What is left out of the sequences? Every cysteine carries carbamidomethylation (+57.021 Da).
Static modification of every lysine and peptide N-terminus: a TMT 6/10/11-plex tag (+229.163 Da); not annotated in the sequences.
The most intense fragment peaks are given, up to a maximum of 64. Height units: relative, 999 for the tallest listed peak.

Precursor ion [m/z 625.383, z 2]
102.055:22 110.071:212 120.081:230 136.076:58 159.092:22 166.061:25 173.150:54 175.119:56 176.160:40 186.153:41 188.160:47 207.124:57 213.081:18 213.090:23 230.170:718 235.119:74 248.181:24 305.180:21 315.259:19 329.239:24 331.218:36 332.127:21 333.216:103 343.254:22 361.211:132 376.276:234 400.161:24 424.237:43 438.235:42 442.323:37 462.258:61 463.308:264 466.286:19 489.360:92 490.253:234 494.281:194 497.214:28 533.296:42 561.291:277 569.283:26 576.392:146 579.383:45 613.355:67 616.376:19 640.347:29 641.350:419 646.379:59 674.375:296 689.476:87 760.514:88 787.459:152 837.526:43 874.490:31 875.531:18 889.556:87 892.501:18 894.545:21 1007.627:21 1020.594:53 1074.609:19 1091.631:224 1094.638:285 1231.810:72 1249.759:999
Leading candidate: MEALISK
Posterior probability: 99%
PTMs: only the fixed ones; Chemical formula: C50[13C]8H102N10[15N]2O15S; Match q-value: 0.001; Protein's organism: Homo sapiens; Precursor neutral mass: 1248.751 Da
Matched peaks:
m/z 102.06: immonium E
m/z 230.17: tag ion
m/z 333.22: a1
m/z 361.21: b1
m/z 376.28: y1
m/z 462.26: a2
m/z 463.31: y2
m/z 490.25: b2
m/z 533.30: a3
m/z 561.29: b3
m/z 576.39: y3
m/z 616.38: parent-H2O²⁺
m/z 646.38: a4
m/z 674.38: b4
m/z 689.48: y4
m/z 760.51: y5
m/z 787.46: b5
m/z 874.49: b6
m/z 889.56: y6
m/z 1249.76: parent

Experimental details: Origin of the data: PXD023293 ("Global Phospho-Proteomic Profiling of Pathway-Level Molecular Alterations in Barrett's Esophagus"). Sample source (organism): Homo sapiens. Biopsies lysed in 8 M urea, homogenized, reduced/alkylated, trypsin digested, TMT-11plex labelled and pooled; offline reverse-phase fractionation (discovery cohort); TiO2 phosphopeptide enrichment; Easy nLC 1200 nanoflow LC on Q Exactive HF-X, HCD; MaxQuant search. Protease for the digest: trypsin. Instrument used: Q Exactive HF-X. Charge deconvolution was applied to those fragments whose charge was readable.